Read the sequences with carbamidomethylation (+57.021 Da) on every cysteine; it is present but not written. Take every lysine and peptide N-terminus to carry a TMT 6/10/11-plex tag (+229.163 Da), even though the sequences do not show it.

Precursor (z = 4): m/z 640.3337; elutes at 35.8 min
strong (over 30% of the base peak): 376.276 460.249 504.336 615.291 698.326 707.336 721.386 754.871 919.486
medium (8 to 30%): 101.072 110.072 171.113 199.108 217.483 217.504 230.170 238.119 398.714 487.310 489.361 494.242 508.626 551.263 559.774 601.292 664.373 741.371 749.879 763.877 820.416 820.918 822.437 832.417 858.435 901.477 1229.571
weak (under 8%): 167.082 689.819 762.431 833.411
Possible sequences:
1. GDFTAHENQPSLLPTGCQK	0.99
Modifications: only the fixed ones; Chemical formula: C105[13C]8H178N28[15N]2O35S; Theoretical neutral mass: 2557.3001 Da; Mass error: +2.2 ppm; Explained intensity: 74%; Backbone bonds with an ion: 11 of 18; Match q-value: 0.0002; Protein match: Torsin-1A-interacting protein 1 (Tor1aip1, Q5PQX1); Species: Rattus norvegicus
Assignments:
y_1 376.276
y_2 504.336
y_3 664.373
y_5 822.437
y_6 919.486
y_6++ 460.249
b_6 858.435
b_7++ 494.242
b_8++ 551.263
b_9 1229.571
b_9++ 615.291
b_11++ 707.336
b_12++ 763.877
b_13++ 820.416
y_2-NH3 487.310
y_6-H2O 901.477
b_11-H2O++ 698.326
b_12-H2O++ 754.871
int. PT-CO 171.113
int. PT 199.108
imm Q 101.072
imm H 110.072
cleaved tag 230.170
b_13++ isotope 820.918

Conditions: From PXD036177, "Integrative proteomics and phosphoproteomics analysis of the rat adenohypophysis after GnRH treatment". Taxonomy: Rattus norvegicus. Sample details: material: adenohypophysis; multiplexed conditions: negative control and GnRH (gonadorelin) treated. Proteolysis: trypsin. Acquired on Q Exactive HF with HCD.